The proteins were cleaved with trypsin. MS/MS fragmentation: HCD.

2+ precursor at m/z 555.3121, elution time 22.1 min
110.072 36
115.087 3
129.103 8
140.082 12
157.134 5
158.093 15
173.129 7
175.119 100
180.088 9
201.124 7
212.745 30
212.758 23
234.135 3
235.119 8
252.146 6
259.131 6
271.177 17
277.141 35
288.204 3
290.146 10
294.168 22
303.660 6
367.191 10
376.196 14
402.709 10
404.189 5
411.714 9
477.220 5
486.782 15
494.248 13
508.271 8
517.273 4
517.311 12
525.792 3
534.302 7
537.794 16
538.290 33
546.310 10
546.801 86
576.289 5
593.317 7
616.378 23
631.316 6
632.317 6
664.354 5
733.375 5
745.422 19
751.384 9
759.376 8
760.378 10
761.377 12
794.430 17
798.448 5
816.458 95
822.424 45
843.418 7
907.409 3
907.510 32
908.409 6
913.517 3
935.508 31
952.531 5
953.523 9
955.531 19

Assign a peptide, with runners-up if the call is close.
HRAEVASALR
How sure: very high
Not ruled out: n/a

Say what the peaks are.
110.072 immonium H; 158.093 y1-NH3; 175.119 y1; 271.177 y2-NH3; 277.141 b2-NH3; 288.204 y2; 294.168 b2; 367.191 b7-H2O++; 376.196 b7++; 402.709 b8-H2O++; 411.714 b8++; 477.220 b4-NH3; 486.782 y9++; 494.248 b4; 517.311 y5; 546.310 precursor-H2O++; 546.801 precursor-NH3++; 576.289 b5-NH3; 593.317 b5; 616.378 y6; 664.354 b6; 733.375 b7-H2O; 745.422 y7; 751.384 b7; 794.430 a8; 798.448 y8-H2O; 816.458 y8; 822.424 b8; 907.510 a9; 935.508 b9; 955.531 y9-NH3
Another precursor seems to contribute: VTM[Oxidation]QNLNDR [z=2] - 201.124 b2; 290.146 y2; 404.189 y3; 517.273 y4; 631.316 y5; 759.376 y6